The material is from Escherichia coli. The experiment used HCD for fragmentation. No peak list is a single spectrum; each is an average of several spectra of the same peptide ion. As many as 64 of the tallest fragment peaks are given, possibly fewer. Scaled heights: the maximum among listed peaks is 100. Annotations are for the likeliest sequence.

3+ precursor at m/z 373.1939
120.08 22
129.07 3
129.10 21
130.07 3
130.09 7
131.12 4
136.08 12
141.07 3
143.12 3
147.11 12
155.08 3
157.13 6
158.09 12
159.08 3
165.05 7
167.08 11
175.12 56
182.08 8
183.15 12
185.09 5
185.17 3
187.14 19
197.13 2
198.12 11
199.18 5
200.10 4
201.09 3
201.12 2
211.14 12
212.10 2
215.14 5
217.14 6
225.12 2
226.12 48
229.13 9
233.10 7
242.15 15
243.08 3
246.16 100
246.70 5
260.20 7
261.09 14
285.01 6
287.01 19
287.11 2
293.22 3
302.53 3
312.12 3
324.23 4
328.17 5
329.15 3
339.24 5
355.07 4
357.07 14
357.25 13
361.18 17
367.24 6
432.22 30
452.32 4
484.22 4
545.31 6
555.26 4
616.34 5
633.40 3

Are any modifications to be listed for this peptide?
No.

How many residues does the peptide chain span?
Its length is 10 residues.

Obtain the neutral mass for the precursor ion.
Mass (neutral) 1116.560 Da, computed as (m/z − 1.00728) × 3.

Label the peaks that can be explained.
y1 +R 175.12; y2 +A 246.16; y3 +D 361.18; y4 +A 432.22; y5 +L 545.31; y6 +A 616.34; b2 +EM 261.09; y1-NH3 158.09; y2-NH3 229.13; b2-H2O 243.08; b4-H2O 484.22; b5-H2O 555.26; a2 233.10; int QA 200.10; int IQ 242.15

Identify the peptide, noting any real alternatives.
EMIQALADAR
Confidence: 99%

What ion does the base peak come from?
m/z 246.16 represents y2, namely the last 2 residues (AR), charge 1+.

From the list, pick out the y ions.
y1, y2, y3, y4, y5 and y6.